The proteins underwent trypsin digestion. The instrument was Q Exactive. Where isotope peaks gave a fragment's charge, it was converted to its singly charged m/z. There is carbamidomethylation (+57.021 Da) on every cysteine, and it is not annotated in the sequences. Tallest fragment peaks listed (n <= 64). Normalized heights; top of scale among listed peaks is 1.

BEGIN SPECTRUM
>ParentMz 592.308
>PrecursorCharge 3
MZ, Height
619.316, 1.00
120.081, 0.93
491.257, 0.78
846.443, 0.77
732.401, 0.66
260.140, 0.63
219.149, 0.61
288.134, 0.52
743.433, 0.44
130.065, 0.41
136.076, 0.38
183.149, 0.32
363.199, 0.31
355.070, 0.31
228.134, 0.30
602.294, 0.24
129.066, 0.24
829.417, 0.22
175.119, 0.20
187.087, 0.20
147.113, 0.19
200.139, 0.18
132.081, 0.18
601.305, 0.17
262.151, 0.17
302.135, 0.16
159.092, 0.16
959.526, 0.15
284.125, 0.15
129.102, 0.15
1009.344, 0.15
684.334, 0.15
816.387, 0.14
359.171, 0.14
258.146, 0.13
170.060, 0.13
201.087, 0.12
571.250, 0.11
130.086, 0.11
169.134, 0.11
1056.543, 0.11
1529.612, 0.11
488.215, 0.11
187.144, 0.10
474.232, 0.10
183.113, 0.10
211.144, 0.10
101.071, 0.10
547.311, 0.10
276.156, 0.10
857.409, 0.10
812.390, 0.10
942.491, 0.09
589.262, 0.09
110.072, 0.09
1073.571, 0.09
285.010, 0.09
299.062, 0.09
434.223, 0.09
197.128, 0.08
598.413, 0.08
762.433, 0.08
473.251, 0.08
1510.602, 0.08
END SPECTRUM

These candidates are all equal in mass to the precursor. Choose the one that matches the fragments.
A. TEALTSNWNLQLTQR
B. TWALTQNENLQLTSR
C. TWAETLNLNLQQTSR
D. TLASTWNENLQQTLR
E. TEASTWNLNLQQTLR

(C)
Count of matched b and y ions: 2 for A, 5 for B, 14 for C, 1 for D and 2 for E.

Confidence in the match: 99%
Peaks accounted for:
m/z 619.316: y5
m/z 491.257: y4
m/z 846.443: y7
m/z 732.401: y6
m/z 260.140: a2
m/z 288.134: b2
m/z 363.199: y3
m/z 228.134: int LN
m/z 602.294: y5-NH3
m/z 829.417: y7-NH3
m/z 175.119: y1
m/z 200.139: int LN-CO
m/z 601.305: y5-H2O
m/z 262.151: y2
m/z 302.135: int AET
m/z 159.092: W immonium
m/z 959.526: y8
m/z 284.125: int AET-H2O
m/z 684.334: b6-H2O
m/z 816.387: b7
m/z 359.171: b3
m/z 201.087: int AE
m/z 571.250: b5-H2O
m/z 1056.543: y9-NH3
m/z 488.215: b4
m/z 474.232: y4-NH3
m/z 101.071: Q immonium
m/z 589.262: b5
m/z 1073.571: y9
m/z 473.251: y4-H2O